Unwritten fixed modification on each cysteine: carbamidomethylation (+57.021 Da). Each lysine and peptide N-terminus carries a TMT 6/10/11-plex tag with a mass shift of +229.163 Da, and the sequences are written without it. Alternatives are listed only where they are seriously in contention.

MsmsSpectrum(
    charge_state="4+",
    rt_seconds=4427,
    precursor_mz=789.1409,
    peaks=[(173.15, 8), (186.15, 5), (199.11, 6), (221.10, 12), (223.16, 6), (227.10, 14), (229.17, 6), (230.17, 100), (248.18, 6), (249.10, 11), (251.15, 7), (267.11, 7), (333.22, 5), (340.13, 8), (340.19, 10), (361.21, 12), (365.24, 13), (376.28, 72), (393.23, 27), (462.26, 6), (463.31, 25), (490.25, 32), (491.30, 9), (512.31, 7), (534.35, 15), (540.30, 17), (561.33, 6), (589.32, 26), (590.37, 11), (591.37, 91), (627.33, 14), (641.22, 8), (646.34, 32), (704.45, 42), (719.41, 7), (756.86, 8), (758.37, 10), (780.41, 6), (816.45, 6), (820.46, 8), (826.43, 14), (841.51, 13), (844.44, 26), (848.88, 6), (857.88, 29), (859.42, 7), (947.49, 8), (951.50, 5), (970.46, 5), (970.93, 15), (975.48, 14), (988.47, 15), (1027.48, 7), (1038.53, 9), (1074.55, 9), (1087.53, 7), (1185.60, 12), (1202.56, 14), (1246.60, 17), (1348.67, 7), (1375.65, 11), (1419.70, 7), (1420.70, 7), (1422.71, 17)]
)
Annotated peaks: 376.28 (y1) | 463.31 (y2) | 534.35 (y3) | 591.37 (y4) | 704.45 (y5) | 841.51 (y6) | 361.21 (b1) | 490.25 (b2) | 589.32 (b3) | 646.34 (b4) | 844.44 (b6) | 975.48 (b7) | 1074.55 (b8) | 1246.60 (b10) | 1375.65 (b11) | 756.86 (b12++) | 857.88 (b14++) | 970.93 (b16++) | 1027.48 (b17++) | 223.16 (y2-H2O++) | 826.43 (b6-H2O) | 848.88 (b14-H2O++) | 333.22 (a1) | 462.26 (a2) | 561.33 (a3) | 816.45 (a6) | 947.49 (a7) | 199.11 (internal PT) | 227.10 (internal PE) | 249.10 (internal EH-H2O) | 251.15 (internal HL) | 267.11 (internal EH) | 340.13 (internal HSD) | 340.19 (internal PEL) | 230.17 (intact tag)
Matches:
  MEVGPTMVGDEHSDPELMQHLGASK (99%)
Theoretical neutral mass: 3152.5346 Da; Cleavages seen: 19 of 24; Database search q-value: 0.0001; Organism: Mus musculus; Observed mass: 3152.534 Da
Probable second peptide in the scan: YFSMTEVDK (2+, m/z 789.42): 491.30 (y2) | 540.30 (b2) | 590.37 (y3) | 627.33 (b3) | 719.41 (y4) | 758.37 (b4) | 820.46 (y5) | 859.42 (b5) | 951.50 (y6) | 988.47 (b6) | 1038.53 (y7) | 1087.53 (b7) | 1185.60 (y8) | 1202.56 (b8)

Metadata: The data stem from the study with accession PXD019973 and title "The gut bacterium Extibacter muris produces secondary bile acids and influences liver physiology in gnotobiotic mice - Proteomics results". In terms of species, the sample is from Mus musculus. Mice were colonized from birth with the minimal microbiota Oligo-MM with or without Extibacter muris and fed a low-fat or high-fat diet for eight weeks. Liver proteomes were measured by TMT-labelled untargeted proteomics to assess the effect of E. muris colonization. Liver lysed in urea/CHAPS buffer, desalted, TMT-10-plex labelled; nano-UPLC (C18, 150 min gradient) on Q Exactive HF; search against mouse UniProt in ProteomeDiscoverer 2.2. Sample conditions: material: liver. Proteins were digested with trypsin. MS/MS acquired on Q Exactive HF.